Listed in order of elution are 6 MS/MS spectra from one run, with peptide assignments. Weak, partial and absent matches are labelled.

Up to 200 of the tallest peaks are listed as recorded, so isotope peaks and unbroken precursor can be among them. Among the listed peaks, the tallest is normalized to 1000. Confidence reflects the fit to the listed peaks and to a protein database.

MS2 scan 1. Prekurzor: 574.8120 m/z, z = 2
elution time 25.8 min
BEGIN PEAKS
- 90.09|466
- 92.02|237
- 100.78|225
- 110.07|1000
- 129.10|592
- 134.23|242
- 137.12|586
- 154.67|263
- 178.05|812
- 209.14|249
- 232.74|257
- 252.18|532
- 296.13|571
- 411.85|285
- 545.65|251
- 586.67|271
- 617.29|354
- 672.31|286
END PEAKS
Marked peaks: immonium H (110.07), y1-H2O (137.12), y2 (252.18), b3 (296.13)
Proposed peptide: SAHVTVSGGTPK[Label:13C(6)15N(2)] (doubtful, 30%)
Observed mass: 1147.609 Da

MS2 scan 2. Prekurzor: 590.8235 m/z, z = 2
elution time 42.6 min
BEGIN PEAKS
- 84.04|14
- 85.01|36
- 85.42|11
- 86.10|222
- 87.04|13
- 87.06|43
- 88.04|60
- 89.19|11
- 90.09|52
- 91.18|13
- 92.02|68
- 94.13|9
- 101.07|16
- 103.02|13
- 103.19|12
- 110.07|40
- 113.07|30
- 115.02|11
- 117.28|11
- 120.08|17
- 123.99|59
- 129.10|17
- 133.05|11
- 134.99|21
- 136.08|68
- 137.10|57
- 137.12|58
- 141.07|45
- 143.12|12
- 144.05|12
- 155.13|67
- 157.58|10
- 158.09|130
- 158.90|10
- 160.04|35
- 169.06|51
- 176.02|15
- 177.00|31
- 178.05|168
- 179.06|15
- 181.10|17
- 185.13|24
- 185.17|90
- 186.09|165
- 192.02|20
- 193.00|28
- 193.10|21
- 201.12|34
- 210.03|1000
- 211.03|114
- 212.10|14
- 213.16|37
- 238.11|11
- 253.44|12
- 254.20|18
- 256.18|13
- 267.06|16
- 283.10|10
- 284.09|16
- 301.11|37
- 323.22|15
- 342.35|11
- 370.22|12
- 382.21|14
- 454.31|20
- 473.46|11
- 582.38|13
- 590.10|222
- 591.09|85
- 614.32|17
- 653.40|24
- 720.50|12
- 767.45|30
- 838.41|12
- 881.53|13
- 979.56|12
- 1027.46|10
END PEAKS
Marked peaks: immonium Q-NH3 (84.04), immonium L/I (86.10), a1 (87.06), immonium D (88.04), immonium Q (101.07), y1-H2O (137.12), y1 (155.13), a2 (158.09), b2-NH3 (169.06), b2 (186.09), y2 (254.20), b3-H2O (283.10), b3-NH3 (284.09), b3 (301.11), y4 (454.31), y6 (653.40), y7 (767.45)
Proposed peptide: NADLNAQTVVK[Label:13C(6)15N(2)] (confident, 99%)
Calculated mass: 1179.6339 Da; Observed mass: 1179.632 Da

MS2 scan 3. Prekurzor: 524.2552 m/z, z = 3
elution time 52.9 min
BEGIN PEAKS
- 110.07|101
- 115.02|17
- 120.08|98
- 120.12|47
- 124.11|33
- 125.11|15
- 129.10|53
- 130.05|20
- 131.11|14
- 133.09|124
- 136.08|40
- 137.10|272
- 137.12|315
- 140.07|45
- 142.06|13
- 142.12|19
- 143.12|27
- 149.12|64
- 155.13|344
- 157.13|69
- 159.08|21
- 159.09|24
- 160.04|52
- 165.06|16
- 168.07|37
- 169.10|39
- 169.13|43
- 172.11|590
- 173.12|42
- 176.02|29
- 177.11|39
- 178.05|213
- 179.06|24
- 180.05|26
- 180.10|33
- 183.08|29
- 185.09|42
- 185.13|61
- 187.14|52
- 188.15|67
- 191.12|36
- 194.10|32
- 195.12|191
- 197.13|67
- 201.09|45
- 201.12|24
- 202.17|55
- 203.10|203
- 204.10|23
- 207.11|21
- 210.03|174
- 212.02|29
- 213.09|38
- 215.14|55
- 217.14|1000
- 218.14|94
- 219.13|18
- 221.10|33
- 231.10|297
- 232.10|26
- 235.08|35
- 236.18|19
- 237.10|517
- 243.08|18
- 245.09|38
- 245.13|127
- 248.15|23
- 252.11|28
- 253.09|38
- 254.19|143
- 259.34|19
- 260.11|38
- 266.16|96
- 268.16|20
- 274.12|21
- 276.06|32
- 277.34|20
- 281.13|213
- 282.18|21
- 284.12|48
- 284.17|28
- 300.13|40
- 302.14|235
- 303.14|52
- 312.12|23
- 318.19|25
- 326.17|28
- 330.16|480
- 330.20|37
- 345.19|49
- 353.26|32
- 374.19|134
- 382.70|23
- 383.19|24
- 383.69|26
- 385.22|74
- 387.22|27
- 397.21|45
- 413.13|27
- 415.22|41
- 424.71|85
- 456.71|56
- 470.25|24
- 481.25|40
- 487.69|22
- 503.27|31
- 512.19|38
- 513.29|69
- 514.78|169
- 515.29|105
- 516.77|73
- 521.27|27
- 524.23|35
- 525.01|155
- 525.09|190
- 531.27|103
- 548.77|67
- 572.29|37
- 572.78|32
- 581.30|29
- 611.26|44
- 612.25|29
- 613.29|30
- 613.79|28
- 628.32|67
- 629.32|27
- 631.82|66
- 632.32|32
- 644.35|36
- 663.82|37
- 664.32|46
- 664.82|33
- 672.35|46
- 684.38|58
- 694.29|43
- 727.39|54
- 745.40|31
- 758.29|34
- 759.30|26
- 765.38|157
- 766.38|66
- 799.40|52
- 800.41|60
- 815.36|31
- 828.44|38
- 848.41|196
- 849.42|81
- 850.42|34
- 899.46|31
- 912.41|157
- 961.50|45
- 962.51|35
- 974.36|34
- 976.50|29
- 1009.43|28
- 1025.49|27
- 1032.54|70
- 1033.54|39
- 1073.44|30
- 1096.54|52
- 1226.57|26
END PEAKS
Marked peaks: immonium H (110.07), y1-H2O (137.12), y1 (155.13), a2 (217.14), a2 M+1 (218.14), y2-H2O (236.18), b2 (245.13), y2 (254.19), int TEA-H2O (284.12), int TEA (302.14), int TEA M+1 (303.14), y3 (353.26), y6-H2O++ (374.19), y6++ (383.19), int HDC[Carbamidomethyl] (413.13), int LTEA (415.22), y7-CH4SO++ (424.71), y7++ (456.71), int HDC[Carbamidomethyl]V (512.19), y4 (513.29), y9-CH4SO++ (516.77), y9++ (548.77), y10-CH4SO++ (581.30), y10++ (613.29), y10++ M+1 (613.79), y5 (628.32), y5 M+1 (629.32), y11-CH4SO++ (631.82), y11-CH4SO++ M+1 (632.32), y11++ (663.82), y11++ M+1 (664.32), y11++ M+2 (664.82), y6 (765.38), y6 M+1 (766.38), y7-CH4SO (848.41), y7-CH4SO M+1 (849.42), y7-CH4SO M+2 (850.42), y7 (912.41), y8-CH4SO (961.50), y8 (1025.49), y9-CH4SO (1032.54), y9-CH4SO M+1 (1033.54), y9 (1096.54)
Proposed peptide: MLTEAIM[Oxidation]HDC[Carbamidomethyl]VVK[Label:13C(6)15N(2)] (confident, 99%)
Calculated mass: 1569.7445 Da; Observed mass: 1569.744 Da

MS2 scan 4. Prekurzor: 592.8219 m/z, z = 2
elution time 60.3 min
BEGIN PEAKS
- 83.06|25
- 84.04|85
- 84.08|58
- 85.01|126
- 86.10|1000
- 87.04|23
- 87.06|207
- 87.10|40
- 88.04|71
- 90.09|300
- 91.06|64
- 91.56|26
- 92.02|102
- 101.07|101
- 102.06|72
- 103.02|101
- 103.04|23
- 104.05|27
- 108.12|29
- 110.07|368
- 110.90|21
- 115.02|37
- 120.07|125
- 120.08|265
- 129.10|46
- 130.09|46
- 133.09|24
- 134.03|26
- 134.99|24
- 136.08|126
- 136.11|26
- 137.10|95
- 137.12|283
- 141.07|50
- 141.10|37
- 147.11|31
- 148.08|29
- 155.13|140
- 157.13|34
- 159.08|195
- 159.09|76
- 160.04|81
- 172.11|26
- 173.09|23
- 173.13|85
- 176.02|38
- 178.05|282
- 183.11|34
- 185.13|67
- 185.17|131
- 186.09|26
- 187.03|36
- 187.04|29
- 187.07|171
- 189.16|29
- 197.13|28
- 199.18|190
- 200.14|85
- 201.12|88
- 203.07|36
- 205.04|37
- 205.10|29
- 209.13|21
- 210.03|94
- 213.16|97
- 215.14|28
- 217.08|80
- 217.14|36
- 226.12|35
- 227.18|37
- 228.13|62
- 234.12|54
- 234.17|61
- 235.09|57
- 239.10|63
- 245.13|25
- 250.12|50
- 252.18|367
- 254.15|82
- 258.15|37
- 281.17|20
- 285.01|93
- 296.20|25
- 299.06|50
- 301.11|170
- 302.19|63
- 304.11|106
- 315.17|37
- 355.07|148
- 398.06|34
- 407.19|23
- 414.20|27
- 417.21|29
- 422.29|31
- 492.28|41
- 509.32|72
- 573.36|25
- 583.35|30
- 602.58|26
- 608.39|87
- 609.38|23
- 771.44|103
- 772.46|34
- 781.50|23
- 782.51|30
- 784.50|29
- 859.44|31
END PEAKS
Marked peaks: immonium L/I (86.10), immonium N (87.06), immonium L/I M+1 (87.10), a1 (88.04), immonium Y (136.08), y1-H2O (137.12), y1 (155.13), a2 (159.08), b2 (187.07), y2-H2O (234.17), y2 (252.18), int SGL (258.15), b3 (301.11), b4 (414.20), y4 (422.29), y5 (509.32), y6 (608.39), y7 (771.44)
Proposed peptide: DANLYVSGLPK[Label:13C(6)15N(2)] (confident, 99%)
Calculated mass: 1183.6328 Da; Observed mass: 1183.629 Da

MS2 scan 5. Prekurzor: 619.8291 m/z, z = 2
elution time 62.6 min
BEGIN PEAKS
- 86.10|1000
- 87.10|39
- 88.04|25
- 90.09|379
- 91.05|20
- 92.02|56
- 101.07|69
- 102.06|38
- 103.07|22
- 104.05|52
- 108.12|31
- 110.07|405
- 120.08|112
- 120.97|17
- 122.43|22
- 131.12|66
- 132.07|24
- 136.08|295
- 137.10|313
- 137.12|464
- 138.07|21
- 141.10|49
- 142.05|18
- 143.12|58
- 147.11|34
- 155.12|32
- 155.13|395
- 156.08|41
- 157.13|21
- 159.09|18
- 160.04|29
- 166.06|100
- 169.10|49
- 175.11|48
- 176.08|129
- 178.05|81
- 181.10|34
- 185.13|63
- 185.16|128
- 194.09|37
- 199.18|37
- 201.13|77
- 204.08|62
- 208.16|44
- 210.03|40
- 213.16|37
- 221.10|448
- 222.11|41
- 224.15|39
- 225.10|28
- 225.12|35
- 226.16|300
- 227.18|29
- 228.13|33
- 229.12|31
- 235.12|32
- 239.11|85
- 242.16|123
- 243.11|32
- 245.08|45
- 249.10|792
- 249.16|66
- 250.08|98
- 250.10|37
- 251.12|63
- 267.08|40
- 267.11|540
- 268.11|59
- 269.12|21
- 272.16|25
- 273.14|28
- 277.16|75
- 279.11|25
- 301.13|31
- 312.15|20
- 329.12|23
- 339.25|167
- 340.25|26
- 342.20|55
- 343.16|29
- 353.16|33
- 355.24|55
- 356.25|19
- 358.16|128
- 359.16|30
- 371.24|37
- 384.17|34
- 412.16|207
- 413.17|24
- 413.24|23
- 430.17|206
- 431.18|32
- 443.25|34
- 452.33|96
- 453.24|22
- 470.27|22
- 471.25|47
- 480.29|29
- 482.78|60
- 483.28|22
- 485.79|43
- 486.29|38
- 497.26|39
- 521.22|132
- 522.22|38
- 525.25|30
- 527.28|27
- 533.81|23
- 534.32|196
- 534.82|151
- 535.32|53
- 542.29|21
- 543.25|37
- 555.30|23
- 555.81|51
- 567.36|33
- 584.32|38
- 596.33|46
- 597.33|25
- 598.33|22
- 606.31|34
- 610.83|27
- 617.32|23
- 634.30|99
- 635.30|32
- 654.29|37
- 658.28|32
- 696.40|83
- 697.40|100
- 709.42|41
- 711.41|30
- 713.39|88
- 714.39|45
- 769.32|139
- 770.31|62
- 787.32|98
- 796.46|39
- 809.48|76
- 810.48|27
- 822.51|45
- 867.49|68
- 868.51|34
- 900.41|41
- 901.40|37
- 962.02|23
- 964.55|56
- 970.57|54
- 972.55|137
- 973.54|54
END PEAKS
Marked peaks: immonium L/I (86.10), immonium L/I M+1 (87.10), immonium D (88.04), a1 (102.06), immonium H (110.07), immonium Y (136.08), y1-H2O (137.12), y1 (155.13), int LA-CO (157.13), int LA (185.13), int IL-CO (199.18), int DI-CO (201.13), y2-H2O (208.16), y2 (226.16), int IL (227.18), int DI (229.12), a2 (239.11), int ED (245.08), b2-H2O (249.10), int YL-CO (249.16), b2-H2O M+1 (250.10), b2 (267.11), b2 M+1 (268.11), int HY-CO (273.14), int YL (277.16), int HY (301.13), y3 (339.25), int DIL (342.20), int LED (358.16), int LED M+1 (359.16), b3-H2O (412.16), b3-H2O M+1 (413.17), int DILA (413.24), b3 (430.17), b3 M+1 (431.18), y4 (452.33), int LEDI (471.25), b4-H2O (525.25), b4 (543.25), y5 (567.36), parent-H2O++ (610.83), b5-H2O (654.29), y6 (696.40), b6-H2O (769.32), b6-H2O M+1 (770.31), b6 (787.32), y7 (809.48), b7 (900.41), y8 (972.55), y8 M+1 (973.54)
Proposed peptide: EHYLEDILAK[Label:13C(6)15N(2)] (confident, 99%)
Calculated mass: 1237.6434 Da; Observed mass: 1237.644 Da

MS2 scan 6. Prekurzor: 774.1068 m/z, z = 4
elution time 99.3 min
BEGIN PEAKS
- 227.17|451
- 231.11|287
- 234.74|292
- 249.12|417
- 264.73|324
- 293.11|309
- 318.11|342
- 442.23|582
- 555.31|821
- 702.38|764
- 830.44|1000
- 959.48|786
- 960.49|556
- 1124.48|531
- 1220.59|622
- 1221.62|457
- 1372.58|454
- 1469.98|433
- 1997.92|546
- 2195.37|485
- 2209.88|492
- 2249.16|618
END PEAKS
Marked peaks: b2-H2O (231.11), b2 (249.12), y3 (442.23), y4 (555.31), y5 (702.38), y6 (830.44), y7 (959.48), y9 (1220.59), b12 (1372.58)
Proposed peptide: FTLDC[Carbamidomethyl]THPVEDGIMDAANFEQFLQER[Label:13C(6)15N(4)] (fairly confident, 90%)
Calculated mass: 3092.3883 Da; Observed mass: 3092.398 Da

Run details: The sample material stems from Homo sapiens. Experimental condition: strain: HEK293; material: cells; extract: streptavidin pulldown; silac mix: light naive cells vs heavy SBP-tagged eIF4A1-expressing cells. Peptides were produced with trypsin as the protease. Tandem mass spectra were obtained on Q Exactive.